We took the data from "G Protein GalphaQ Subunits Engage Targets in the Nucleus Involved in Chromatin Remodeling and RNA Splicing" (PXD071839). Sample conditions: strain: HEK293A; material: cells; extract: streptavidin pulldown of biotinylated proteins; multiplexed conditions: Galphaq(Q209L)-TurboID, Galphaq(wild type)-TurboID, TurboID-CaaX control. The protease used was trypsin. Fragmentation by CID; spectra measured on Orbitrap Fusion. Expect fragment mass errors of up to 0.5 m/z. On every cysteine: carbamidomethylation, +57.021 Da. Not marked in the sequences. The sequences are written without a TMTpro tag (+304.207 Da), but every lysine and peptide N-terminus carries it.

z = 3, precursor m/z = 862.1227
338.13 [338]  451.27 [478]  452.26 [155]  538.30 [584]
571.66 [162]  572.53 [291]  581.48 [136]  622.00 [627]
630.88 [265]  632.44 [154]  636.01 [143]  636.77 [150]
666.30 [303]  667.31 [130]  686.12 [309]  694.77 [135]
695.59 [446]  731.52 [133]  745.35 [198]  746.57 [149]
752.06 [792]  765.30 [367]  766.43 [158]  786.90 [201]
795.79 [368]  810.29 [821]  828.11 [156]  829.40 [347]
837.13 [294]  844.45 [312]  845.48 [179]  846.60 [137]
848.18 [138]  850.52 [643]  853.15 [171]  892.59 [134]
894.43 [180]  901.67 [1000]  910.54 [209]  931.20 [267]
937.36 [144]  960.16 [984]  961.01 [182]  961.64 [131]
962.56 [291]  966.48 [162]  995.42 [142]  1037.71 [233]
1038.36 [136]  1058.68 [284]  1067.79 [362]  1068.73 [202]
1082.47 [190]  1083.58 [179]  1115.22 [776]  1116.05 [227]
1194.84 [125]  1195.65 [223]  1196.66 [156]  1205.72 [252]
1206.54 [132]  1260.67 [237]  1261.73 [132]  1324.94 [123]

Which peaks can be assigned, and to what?
* 338.13 = y2 +YR
* 451.27 = y3 +L
* 538.30 = y4 +S
* 666.30 = y5 +Q
* 765.30 = y6 +V
* 894.43 = y7 +E
* 995.42 = y8 +T
* 1082.47 = y9 +S
* 1195.65 = y10 +L
* 1260.67 = b8
* 695.59 = b9^2 +E
* 752.06 = b10^2 +L
* 795.79 = b11^2 +S
* 910.54 = b13^2 +TE
* 960.16 = b14^2 +V
* 1067.79 = b16^2 +QS
* 1205.72 = b18^2 +LY
* 837.13 = b12-18^2
* 901.67 = b13-18^2
* 1058.68 = b16-18^2
* 1115.22 = b17-18^2
* 452.26 = y3 M+1
* 667.31 = y5 M+1
* 766.43 = y6 M+1
* 1196.66 = y10 M+1
* 1261.73 = b8 M+1

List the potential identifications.
QQLEEQTVELSTEVQSLYR
Chance of being right: 99%
Could also be: none close

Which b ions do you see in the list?
b8, b9, b10, b11, b13, b14, b16 and b18.